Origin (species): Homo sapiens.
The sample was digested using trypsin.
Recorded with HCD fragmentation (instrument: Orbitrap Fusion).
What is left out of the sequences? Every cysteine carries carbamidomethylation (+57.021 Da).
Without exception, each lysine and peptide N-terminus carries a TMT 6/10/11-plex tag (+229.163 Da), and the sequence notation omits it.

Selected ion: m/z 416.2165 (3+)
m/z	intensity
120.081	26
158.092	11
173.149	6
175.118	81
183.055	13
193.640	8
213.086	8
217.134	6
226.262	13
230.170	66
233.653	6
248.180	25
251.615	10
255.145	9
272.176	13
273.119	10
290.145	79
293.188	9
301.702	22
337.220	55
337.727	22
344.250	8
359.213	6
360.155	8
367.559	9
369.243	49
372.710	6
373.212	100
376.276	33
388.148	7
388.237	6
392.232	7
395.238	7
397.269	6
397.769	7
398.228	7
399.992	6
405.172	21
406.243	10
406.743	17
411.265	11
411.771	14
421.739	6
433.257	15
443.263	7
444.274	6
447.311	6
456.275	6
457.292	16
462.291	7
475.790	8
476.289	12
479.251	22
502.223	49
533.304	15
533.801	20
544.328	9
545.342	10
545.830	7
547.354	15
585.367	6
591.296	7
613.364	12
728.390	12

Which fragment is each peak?
| m/z | ion |
|---|---|
| 175.12 | y(1) +R |
| 290.15 | y(2) +D |
| 405.17 | y(3) +N(deam) |
| 502.22 | y(4) +P |
| 251.62 | y(4)^2 |
| 193.64 | b(1)^2 +R |
| 373.21 | b(4)^2 +PFD |
| 421.74 | b(5)^2 +P |
| 479.25 | b(6)^2 +N(deam) |
| 158.09 | y(1)-17 |
| 273.12 | y(2)-17 |
| 388.15 | y(3)-17 |
| 233.65 | b(2)-17^2 |
| 613.36 | b(3)-17 |
| 728.39 | b(4)-17 |
| 213.09 | DP internal |
| 360.16 | PFD internal |
| 120.08 | immonium F |
| 230.17 | whole tag |

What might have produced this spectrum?
RPFDPN(deam)DR
Match confidence: confident, 98%
Also possible: none in contention